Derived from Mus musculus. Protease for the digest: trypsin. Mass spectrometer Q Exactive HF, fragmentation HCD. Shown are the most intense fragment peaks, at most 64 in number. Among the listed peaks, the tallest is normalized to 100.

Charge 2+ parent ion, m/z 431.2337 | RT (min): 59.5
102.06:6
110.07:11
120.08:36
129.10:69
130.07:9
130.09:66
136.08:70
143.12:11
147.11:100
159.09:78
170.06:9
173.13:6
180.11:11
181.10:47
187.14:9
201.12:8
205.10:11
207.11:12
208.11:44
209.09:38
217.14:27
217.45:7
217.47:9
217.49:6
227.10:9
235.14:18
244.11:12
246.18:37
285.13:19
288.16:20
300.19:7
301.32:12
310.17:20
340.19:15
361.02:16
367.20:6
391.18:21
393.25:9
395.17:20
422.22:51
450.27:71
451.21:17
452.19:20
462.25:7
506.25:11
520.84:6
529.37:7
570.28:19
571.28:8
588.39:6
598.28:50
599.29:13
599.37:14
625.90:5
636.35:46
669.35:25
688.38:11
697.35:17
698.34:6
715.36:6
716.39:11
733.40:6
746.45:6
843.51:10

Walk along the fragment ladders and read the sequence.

In neutral form, the 2+ precursor at m/z 431.2337 has a mass of 860.453 Da.

y series, C-terminal end first, starting from the mass of water plus a proton (19.018):
y1 147.11: +128.09 = K
y2 246.18: +99.07 = V
y3 393.25: +147.07 = F
y4 450.27: +57.02 = G
y5 636.35: +186.08 = W
y6 733.40: +97.05 = P
From the last y ion to the whole peptide (MH+): 128.06 = Q

The matched sequence, QPWGFVK, has a theoretical mass of 860.454 Da.

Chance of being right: 99%
Fragment matches:
ion	m/z
y1	147.11
imm W	159.09
y4	450.27
y1-18	129.10
y1-17	130.09
precursor-18^2+	422.22
b5-18	598.28
y5	636.35
b2-18	208.11
b2-17	209.09
y2	246.18
imm F	120.08
int WGF	391.18
b4-17	452.19
b3-17	395.17
y5-17^2+	310.17
b6-18	697.35
b4-18	451.21
int WG	244.11
int GF	205.10
y3	393.25
b6	715.36
y6^2+	367.20
y6	733.40